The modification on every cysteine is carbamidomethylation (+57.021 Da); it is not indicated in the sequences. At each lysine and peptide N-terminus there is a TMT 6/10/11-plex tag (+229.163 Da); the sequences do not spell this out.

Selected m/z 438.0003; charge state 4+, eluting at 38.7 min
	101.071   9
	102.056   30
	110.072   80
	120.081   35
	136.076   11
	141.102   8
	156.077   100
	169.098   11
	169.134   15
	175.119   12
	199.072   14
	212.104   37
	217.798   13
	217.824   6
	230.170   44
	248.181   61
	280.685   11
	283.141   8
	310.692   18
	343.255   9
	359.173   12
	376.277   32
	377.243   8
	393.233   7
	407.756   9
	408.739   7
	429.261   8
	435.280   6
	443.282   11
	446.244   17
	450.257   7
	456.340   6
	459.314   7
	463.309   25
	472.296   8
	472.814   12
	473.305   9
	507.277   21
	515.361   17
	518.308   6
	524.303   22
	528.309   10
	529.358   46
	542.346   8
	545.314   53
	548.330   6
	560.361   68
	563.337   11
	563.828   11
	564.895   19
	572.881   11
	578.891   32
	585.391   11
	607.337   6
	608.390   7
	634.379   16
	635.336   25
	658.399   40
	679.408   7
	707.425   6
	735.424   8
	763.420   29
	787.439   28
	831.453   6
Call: YGGQPVPNFPSK (confidence 99%)
Modified residues: only the fixed ones
Monoisotopic mass: 1747.9663 Da
Mass error: +3.3 ppm
Explained intensity: 27%
Bond coverage: 9 of 11
From protein: Filamin A (Flna, A0A8I5ZV49)
Measured neutral mass: 1747.972 Da
Stretches of unproven order: P5-V6, P7-N8
Fragment matches: Imm-Q = 101.071 | Imm-F = 120.081 | Imm-Y = 136.076 | cleaved tag = 230.170 | y3^2 = 280.685 | internal GQP = 283.141 | internal PNF = 359.173 | y1 = 376.277 | b1 = 393.233 | b2 = 450.257 | y2 = 463.309 | b3 = 507.277 | y3-18 = 542.346 | y3 = 560.361 | a4 = 607.337 | b4 = 635.336 | y4 = 707.425 | b6 = 831.453

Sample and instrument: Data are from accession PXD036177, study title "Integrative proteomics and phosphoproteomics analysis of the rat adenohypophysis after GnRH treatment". Sample origin: Rattus norvegicus. Peptides were generated by digestion with trypsin. Acquisition: HCD on Q Exactive HF.